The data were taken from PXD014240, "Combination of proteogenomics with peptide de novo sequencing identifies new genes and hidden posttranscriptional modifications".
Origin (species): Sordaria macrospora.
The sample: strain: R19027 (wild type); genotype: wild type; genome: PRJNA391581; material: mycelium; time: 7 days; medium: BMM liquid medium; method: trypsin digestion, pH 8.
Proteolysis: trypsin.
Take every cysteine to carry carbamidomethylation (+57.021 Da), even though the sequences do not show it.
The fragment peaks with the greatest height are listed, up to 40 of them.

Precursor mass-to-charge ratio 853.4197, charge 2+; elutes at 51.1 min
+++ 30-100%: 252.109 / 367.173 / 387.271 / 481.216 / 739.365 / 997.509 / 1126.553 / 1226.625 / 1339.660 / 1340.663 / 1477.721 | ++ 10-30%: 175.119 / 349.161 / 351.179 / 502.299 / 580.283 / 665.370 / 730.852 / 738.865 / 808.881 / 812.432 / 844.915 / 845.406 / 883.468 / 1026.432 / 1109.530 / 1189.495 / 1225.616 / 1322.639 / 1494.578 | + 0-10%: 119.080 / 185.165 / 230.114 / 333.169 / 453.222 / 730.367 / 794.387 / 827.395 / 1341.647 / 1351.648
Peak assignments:
175.119: y1 +R
387.271: y3 +LV
502.299: y4 +D
812.432: y6 +FY
883.468: y7 +A
997.509: y8 +N
1126.553: y9 +E
1225.616: y10 +V
1339.660: y11 +N
738.865: y12^2+ +H
230.114: b2 +TQ
367.173: b3 +H
481.216: b4 +N
580.283: b5 +V
1109.530: y9-17
1322.639: y11-17
794.387: y13-17^2+
349.161: b3-18
453.222: a4
844.915: precursor-17^2+
252.109: internal HN
351.179: internal HNV
Proposed sequence: TQHNVENAFYDLVR
Confidence in the match: near certain
Theoretical neutral mass: 1704.8220 Da
Precursor mass error: +1.7 ppm
Matched intensity: 54%
Bond coverage: 10 of 13
Organism: Sordaria macrospora
Order not fixed by the main ion series: T1-Q2, F9-Y10, L12-V13